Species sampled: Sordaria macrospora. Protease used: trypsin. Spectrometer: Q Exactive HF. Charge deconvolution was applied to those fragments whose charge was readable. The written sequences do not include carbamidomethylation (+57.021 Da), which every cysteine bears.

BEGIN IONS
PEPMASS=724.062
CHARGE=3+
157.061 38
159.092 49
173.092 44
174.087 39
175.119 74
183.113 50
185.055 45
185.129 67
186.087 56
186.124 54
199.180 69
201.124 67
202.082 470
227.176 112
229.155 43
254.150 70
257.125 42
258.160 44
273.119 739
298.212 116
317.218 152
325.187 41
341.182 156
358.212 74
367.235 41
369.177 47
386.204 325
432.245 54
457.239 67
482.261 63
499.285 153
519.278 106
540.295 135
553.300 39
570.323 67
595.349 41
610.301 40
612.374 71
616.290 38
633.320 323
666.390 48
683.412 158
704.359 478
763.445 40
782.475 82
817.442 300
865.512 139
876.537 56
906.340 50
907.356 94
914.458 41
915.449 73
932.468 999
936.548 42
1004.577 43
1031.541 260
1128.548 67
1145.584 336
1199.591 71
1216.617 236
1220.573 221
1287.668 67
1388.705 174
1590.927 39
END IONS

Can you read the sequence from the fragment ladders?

With m/z 724.062 and charge 3+, the precursor has a neutral mass of 2169.164 Da.

Here is the y series, read from the C-terminus and starting from water plus a proton (19.018):
y? 317.218: +298.200 = an unassigned stretch
y? 432.245: +115.027 = D
y? 519.278: +87.033 = S
y? 633.320: +114.042 = N
y? 704.359: +71.039 = A
y? 817.442: +113.083 = L/I
y? 932.468: +115.026 = D
y? 1031.541: +99.073 = V
y? 1145.584: +114.043 = N
y? 1216.617: +71.033 = A
y? 1388.705: +172.088 = maybe A + T; order not shown
Gap between the last y ion and the whole peptide (MH+): 781.47 = an unassigned stretch

Reading from the N-terminal end, the b series starts at a proton (1.007):
b2 202.082: +201.075 = maybe N + S; order not shown
b3 273.119: +71.037 = A
b4 386.204: +113.085 = L/I
b5 499.285: +113.081 = L/I
b6 612.374: +113.089 = L/I
b7 683.412: +71.038 = A
b8 782.475: +99.063 = V

Reading, N- to C-terminus: <201.075>ALLLAV<172.088>ANVDLANSD<298.200> (unresolved stretches are given as masses). L is written for L/I.

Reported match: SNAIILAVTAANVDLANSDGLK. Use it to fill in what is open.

SN weighs 201.075, for the gap of 201.075.
TA weighs 172.085, for the gap of 172.088.
GLK weighs 298.200, for the gap of 298.200.
The whole peptide comes to 2169.164 Da, against 2169.164 measured.

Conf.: 0.99
Fragment matches: 173.092 (internal TA); 174.087 (a2); 183.113 (internal VT-H2O); 185.055 (b2-NH3); 185.129 (internal AI); 186.087 (internal NA); 199.180 (internal II-CO); 201.124 (internal VT); 202.082 (b2); 227.176 (internal II); 257.125 (internal AAN); 273.119 (b3); 298.212 (internal AII); 317.218 (y3); 369.177 (b4-NH3); 386.204 (b4); 432.245 (y4); 482.261 (b5-NH3); 499.285 (b5); 519.278 (y5); 595.349 (b6-NH3); 612.374 (b6); 616.290 (y6-NH3); 633.320 (y6); 683.412 (b7); 704.359 (y7); 782.475 (b8); 817.442 (y8); 865.512 (b9-H2O); 914.458 (y9-H2O); 915.449 (y9-NH3); 932.468 (y9); 936.548 (b10-H2O); 1031.541 (y10); 1128.548 (y11-NH3); 1145.584 (y11); 1199.591 (y12-NH3); 1216.617 (y12); 1388.705 (y14)